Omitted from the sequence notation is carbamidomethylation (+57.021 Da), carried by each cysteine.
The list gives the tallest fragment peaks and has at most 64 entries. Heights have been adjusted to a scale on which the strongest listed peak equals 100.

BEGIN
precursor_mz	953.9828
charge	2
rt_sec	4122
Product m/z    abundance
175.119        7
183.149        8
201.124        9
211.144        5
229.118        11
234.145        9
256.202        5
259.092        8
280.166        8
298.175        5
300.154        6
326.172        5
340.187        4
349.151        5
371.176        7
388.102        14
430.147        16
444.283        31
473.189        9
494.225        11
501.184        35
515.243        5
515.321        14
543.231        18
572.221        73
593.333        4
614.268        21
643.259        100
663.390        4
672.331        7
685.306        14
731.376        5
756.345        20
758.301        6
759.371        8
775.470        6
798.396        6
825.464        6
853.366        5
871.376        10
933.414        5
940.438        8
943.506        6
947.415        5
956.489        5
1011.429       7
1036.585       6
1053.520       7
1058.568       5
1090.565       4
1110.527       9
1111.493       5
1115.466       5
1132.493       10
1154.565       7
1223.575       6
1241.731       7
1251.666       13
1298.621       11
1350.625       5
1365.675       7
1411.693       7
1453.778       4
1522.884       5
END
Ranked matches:
1. [+27.9949]-SLADDNNLNFLFAPLSK, probability 70%
2. S[+27.9949]LADDNNLNFLFAPLSK, probability 15%
3. something else, probability 15%
The peaks do not settle the modification site.
From protein: Cyclin-Y-like protein 1 (CCNYL1, Q8N7R7)
Residues: 300-316
Taxon: Homo sapiens
Precursor neutral mass: 1905.951 Da
Peak identities (top candidate):
234.145 y2
444.283 y4
515.321 y5
775.470 y7
1036.585 y9
229.118 b2
300.154 b3
758.301 b7
871.376 b8
1132.493 b10
853.366 b8-H2O
1115.466 b10-NH3
201.124 a2

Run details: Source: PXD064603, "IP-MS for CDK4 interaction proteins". The biological material was derived from Homo sapiens. The sample: strain: HEK-293T; material: cells; genotype: Flag empty vector; treatment: anti-Flag immunoprecipitation; time: 48 h after transfection; extract: Flag M2-agarose pull-down, SDS-PAGE. Proteins were subjected to digestion with trypsin. The mass spectrometer used was Orbitrap Fusion Lumos, with HCD as the fragmentation method.